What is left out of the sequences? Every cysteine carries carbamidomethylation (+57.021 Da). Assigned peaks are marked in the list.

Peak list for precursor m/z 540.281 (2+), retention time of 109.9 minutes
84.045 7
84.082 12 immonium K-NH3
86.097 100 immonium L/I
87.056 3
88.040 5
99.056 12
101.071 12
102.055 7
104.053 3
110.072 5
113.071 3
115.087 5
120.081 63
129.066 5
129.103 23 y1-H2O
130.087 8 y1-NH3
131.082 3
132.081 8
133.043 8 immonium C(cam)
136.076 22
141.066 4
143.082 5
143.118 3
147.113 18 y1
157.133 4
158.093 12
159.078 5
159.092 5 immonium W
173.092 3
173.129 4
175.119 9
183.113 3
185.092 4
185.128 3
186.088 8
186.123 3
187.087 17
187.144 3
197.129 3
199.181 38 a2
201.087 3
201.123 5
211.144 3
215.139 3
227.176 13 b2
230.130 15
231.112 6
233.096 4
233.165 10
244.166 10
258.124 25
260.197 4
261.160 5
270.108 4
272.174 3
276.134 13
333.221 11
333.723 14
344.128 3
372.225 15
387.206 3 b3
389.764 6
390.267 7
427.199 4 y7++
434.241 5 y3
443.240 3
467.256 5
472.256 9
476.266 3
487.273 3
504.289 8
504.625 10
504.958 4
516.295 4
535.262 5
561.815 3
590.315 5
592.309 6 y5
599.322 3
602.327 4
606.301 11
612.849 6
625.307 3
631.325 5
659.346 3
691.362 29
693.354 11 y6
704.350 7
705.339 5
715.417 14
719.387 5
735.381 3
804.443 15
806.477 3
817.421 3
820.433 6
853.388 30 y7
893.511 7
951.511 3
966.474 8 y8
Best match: ILCTSAWTK (secure)
Calculated monoisotopic mass: 1078.5481 Da
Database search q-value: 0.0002

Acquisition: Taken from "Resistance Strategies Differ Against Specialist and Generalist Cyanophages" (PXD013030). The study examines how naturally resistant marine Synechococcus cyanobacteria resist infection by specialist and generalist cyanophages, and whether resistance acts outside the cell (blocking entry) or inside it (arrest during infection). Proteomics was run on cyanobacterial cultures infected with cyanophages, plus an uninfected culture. Experimental condition: organism: Synechococcus; treatment: cyanophage infection. Protein cleavage by trypsin. Spectra were acquired by HCD fragmentation; the instrument was Q Exactive.